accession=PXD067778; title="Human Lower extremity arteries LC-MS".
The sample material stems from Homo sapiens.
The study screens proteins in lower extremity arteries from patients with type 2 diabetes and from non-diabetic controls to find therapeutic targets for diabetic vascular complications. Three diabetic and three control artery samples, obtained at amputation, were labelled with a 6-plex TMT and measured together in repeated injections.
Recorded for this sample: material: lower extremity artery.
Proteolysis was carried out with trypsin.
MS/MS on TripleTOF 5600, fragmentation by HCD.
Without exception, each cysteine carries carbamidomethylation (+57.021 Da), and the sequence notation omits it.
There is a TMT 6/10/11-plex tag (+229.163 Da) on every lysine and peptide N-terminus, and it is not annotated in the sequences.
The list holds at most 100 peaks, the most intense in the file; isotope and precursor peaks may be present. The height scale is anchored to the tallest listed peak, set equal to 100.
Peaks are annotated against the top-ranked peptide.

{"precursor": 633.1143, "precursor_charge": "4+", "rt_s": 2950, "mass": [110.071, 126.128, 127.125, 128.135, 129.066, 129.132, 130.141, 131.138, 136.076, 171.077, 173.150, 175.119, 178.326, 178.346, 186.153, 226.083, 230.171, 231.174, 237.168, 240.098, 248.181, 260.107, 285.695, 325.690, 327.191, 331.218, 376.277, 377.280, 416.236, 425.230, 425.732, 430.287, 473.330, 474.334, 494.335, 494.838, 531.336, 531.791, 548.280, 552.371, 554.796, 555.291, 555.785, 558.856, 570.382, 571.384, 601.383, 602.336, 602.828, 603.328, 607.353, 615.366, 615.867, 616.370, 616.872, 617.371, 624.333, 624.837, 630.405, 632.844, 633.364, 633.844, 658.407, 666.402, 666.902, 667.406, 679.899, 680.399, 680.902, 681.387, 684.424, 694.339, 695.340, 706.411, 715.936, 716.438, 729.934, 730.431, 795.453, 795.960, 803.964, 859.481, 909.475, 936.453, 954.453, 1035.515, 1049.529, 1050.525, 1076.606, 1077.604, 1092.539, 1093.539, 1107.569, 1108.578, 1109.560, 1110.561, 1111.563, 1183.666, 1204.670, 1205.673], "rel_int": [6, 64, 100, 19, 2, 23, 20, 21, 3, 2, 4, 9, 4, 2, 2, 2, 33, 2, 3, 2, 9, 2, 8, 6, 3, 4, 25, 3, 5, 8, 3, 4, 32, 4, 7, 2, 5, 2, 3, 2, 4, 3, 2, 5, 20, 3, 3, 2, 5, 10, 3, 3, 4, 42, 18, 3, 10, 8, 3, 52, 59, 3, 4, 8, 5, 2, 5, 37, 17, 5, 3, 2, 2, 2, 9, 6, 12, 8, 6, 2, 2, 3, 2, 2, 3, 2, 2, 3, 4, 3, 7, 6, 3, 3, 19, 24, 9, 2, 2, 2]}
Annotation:
ion	m/z
y1	376.277
y2	473.330
y2^2+	237.168
y3	570.382
y3^2+	285.695
y4	684.424
b1	331.218
b2	430.287
b3	531.336
b4	630.405
b5^2+	494.335
b6^2+	558.856
b7^2+	616.370
b8^2+	680.399
b9^2+	729.934
b10^2+	795.453
b11^2+	859.481
y3-H2O	552.371
int(MQ)	260.107
int(KED)	602.336
tag ion	230.171
tag reporter	126.128
tag reporter	127.125
tag reporter	128.135
tag reporter	129.132
tag reporter	130.141
tag reporter	131.138
tag ion isotope	231.174
y1 isotope	377.280
y2 isotope	474.334
b5^2+ isotope	494.838
y3 isotope	571.384
b7^2+ isotope	616.872
b7^2+ 2nd isotope	617.371
b8^2+ isotope	680.902
b9^2+ isotope	730.431
b10^2+ isotope	795.960
Top hit: TVTVKEDQVMQQNPPK [almost certain]
Mods: only the fixed ones | Molecular formula: C102[13C]12H192N25[15N]3O33S | Theoretical neutral mass: 2528.4241 Da | Explained intensity: 59% | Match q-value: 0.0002 | Taxon: Homo sapiens | Order not shown by the fragments: none